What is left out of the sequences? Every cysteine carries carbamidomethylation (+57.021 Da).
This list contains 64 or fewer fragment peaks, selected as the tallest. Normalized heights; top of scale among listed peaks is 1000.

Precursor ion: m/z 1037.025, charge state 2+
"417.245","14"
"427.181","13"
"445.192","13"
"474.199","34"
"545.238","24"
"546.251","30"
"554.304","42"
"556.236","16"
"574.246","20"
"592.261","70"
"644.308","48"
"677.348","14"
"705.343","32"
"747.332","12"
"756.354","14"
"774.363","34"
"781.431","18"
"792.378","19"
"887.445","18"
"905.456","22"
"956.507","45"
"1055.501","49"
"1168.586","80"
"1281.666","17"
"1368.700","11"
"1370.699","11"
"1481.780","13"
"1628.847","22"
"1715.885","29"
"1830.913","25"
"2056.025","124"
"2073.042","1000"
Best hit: EIDSFLSILCNNLHELR (prob. 99%)
Chemical formula: C90H145N25O29S; Calculated monoisotopic mass: 2072.0361 Da; Protein match: Kinesin-like protein KIF11 (Kif11, Q6P9P6); Organism: Mus musculus
Annotated peaks: 417.25 -> y3, 554.30 -> y4, 781.43 -> y6, 1055.50 -> y8, 1168.59 -> y9, 1281.67 -> y10, 1368.70 -> y11, 1481.78 -> y12, 1628.85 -> y13, 1715.89 -> y14, 1830.91 -> y15, 445.19 -> b4, 592.26 -> b5, 705.34 -> b6, 792.38 -> b7, 905.46 -> b8, 427.18 -> b4-H2O, 574.25 -> b5-H2O, 774.36 -> b7-H2O, 887.45 -> b8-H2O, 677.35 -> a6, 2073.04 -> precursor

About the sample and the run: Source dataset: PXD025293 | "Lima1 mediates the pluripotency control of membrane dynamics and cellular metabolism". Organism of origin: Mus musculus. Conditions of this sample: treatment: proximity-dependent biotinylation of Lima1 interactors; extract: anti-biotin antibody enrichment of biotinylated peptides. The protease here was trypsin. Mass spectrometer: timsTOF Pro. Processing: isotope clusters collapsed and converted to charge 1; other peaks left as measured.